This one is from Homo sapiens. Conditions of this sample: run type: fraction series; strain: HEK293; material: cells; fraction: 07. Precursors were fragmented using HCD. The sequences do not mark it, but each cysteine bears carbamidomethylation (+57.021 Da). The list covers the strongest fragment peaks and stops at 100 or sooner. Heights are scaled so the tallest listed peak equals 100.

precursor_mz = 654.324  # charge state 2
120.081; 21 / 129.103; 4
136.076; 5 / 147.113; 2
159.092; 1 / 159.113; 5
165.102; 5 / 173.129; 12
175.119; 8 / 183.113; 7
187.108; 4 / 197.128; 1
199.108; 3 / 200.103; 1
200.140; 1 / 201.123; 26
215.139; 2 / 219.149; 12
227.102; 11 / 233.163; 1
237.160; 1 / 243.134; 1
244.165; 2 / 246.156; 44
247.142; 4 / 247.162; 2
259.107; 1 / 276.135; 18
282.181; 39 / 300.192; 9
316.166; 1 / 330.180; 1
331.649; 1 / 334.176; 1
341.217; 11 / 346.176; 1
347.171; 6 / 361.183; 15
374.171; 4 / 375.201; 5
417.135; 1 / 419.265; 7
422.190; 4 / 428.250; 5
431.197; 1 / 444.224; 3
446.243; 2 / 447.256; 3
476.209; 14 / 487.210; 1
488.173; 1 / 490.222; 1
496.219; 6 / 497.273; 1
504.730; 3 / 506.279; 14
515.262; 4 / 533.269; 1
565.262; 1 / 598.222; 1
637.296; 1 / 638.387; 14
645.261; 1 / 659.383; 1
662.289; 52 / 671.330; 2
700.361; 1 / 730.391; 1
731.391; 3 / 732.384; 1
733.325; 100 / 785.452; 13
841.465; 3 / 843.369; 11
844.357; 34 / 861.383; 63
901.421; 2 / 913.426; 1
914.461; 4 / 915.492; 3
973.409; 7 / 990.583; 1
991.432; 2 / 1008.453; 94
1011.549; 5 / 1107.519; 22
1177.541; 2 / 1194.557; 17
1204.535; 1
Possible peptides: {"LSVFQAWDDAR": "99%"}
Mods: none; Chemical formula: C59H86N16O18; Matched intensity: 81%; Taxon: Homo sapiens; Order not shown by the fragments: none
Assigned peaks: immonium F at 120.08, immonium W at 159.09, internal SV-CO at 159.11, a2 at 173.13, y1 at 175.12, b2-H2O at 183.11, internal SV at 187.11, internal QA at 200.10, b2 at 201.12, internal VF-CO at 219.15, y2 at 246.16, internal VF at 247.14, internal FQ at 276.14, b3-H2O at 282.18, b3 at 300.19, internal SVF-H2O at 316.17, y5 2+ at 331.65, internal SVF at 334.18, internal FQA at 347.17, y3 at 361.18, internal VFQ at 375.20, a4 at 419.27, y7-H2O 2+ at 422.19, y7 2+ at 431.20, internal VFQA at 446.24, b4 at 447.26, y4 at 476.21, y8-NH3 2+ at 496.22, y8 2+ at 504.73, y5-NH3 at 645.26, y5 at 662.29, y6 at 733.33, y7-H2O at 843.37, y7-NH3 at 844.36, y7 at 861.38, y8-NH3 at 991.43, y8 at 1008.45, y9 at 1107.52, y10 at 1194.56